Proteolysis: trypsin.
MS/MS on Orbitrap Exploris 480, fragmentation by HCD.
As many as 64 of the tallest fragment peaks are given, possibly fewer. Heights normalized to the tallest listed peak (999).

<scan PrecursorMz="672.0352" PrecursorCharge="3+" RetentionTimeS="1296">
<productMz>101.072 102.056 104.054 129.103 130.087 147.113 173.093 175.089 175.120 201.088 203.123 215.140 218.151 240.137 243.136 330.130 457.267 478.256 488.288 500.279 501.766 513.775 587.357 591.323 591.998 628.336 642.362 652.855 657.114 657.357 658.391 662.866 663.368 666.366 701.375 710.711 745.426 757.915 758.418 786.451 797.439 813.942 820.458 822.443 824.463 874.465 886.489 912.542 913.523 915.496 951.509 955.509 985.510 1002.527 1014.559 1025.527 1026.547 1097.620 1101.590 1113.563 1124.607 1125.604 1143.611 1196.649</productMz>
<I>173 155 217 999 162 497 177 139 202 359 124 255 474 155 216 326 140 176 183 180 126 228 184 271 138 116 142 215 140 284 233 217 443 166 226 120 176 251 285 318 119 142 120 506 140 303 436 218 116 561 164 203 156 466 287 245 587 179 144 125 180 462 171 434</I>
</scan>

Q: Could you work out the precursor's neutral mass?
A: Take the m/z, subtract 1.00728, multiply what remains by 3, and you get 2013.084 Da.

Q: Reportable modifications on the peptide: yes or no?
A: No, none to report.

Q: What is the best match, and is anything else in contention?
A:
1) IEKEIAQTVQEEARLEK (0.99)

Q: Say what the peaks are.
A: y1 +K at 147.113, y6 at 745.426, y7 +E at 874.465, y8 +Q at 1002.527, y8++ at 501.766, y9 +V at 1101.590, y12++ +AQT at 701.375, y13++ +I at 757.915, y14++ +E at 822.443, y15++ +K at 886.489, y15+++ at 591.323, b2 +IE at 243.136, b4 +KE at 500.279, y1-H2O at 129.103, y1-NH3 at 130.087, y8-NH3 at 985.510, a2 at 215.140, prec-NH3+++ at 666.366, int. EEA at 330.130, Q immonium at 101.072, E immonium at 102.056, y13++ 13C at 758.418